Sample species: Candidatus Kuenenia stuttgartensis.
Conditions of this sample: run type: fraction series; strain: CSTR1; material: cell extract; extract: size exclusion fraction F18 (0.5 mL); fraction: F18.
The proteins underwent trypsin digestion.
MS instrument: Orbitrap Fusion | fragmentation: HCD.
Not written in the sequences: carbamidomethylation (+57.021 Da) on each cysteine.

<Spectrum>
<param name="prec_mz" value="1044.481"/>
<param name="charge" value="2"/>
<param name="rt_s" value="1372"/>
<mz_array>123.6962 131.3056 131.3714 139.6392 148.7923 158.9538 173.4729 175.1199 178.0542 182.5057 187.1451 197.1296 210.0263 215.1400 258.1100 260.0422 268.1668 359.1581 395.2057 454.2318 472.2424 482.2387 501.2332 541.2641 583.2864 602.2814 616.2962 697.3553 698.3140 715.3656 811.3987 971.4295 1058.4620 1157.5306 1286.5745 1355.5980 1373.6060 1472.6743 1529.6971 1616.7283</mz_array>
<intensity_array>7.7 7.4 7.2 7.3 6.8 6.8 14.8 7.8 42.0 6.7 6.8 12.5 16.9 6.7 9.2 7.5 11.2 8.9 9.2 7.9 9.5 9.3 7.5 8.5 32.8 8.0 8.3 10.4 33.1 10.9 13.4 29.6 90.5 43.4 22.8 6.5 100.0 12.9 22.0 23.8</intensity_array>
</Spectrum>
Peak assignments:
- 1373.6060: y(12)
- 1058.4620: y(9)
- 1157.5306: y(10)
- 698.3140: y(6)
- 583.2864: y(5)
- 971.4295: y(8)
- 1616.7283: y(15)
- 1286.5745: y(11)
- 1529.6971: y(14)
- 811.3987: y(7)
- 1472.6743: y(13)
- 197.1296: b(2)-H2O
- 268.1668: b(3)-H2O
- 715.3656: b(8)
- 697.3553: b(8)-H2O
- 472.2424: b(5)
- 482.2387: y(4)
- 258.1100: int. AGE
- 395.2057: y(3)
- 359.1581: int. TAGE
- 541.2641: b(6)-H2O
- 616.2962: b(7)
- 454.2318: b(5)-H2O
- 175.1199: y(1)
- 187.1451: a(2)
- 215.1400: b(2)
- 1355.5980: y(12)-H2O
Peptide call: LTAGESGVSEVSCIDTSGYR
Probability correct: 99%
PTMs: only the fixed ones
Chemical formula: C85H138N24O35S
Share of listed intensity explained: 79%
Protein: 3-oxoacyl-[acyl-carrier-protein] synthase 2 (fabF, Q1Q2X4)
Residues: 27-46
Protein's organism: Kuenenia stuttgartiensis
Precursor neutral mass: 2086.947 Da
Specificity: one end was not made by the enzyme